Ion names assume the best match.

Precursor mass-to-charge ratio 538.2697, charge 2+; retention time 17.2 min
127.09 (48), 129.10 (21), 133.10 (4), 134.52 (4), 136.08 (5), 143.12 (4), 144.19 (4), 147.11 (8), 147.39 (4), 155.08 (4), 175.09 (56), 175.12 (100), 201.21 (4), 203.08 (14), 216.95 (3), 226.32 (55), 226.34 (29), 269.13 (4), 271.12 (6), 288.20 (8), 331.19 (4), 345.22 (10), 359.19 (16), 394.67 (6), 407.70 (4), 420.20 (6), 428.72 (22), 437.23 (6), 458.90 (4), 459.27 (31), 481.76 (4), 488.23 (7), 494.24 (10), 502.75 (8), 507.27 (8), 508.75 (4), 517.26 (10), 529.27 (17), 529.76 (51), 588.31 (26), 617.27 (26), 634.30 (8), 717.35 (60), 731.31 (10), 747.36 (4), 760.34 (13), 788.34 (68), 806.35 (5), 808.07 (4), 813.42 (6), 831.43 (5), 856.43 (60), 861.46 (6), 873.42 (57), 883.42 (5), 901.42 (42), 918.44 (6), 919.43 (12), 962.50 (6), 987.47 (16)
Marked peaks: 175.12 y1 +R | 288.20 y2 +L | 345.22 y3 +G | 459.27 y4 +N | 588.31 y5 +E | 717.35 y6 +E | 437.23 y7++ +R | 502.75 y8++ +M | 203.08 b2 +AM | 359.19 b3 +R | 488.23 b4 +E | 617.27 b5 +E | 731.31 b6 +N | 788.34 b7 +G | 394.67 b7++ | 901.42 b8 +L | 856.43 y7-NH3 | 428.72 y7-NH3++ | 987.47 y8-NH3 | 494.24 y8-NH3++ | 175.09 a2 | 331.19 a3 | 760.34 a7 | 873.42 a8 | 529.27 precursor-H2O++ | 529.76 precursor-NH3++
Proposed peptide: AMREENGLR
Estimated confidence: 99%
Competing matches: none
PTMs: none; Theoretical neutral mass: 1074.5240 Da; Species: Rattus norvegicus; Observed mass: 1074.525 Da

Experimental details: The sample analysed here came from Rattus norvegicus. The study asks how androgen deprivation by orchiectomy changes the visual cortex proteome of male Brown Norway rats. It also tests whether brain-targeted estradiol delivery from DHED prodrug eye drops reverses these changes. The discovery comparison is intact (naive) versus orchiectomized rats, n=5 each; a second set compares orchiectomized rats given DHED or vehicle eye drops for 21 days. Experimental condition: strain: Brown Norway; material: visual cortex. Digestion protease: trypsin. Instrument: Orbitrap Exploris 480.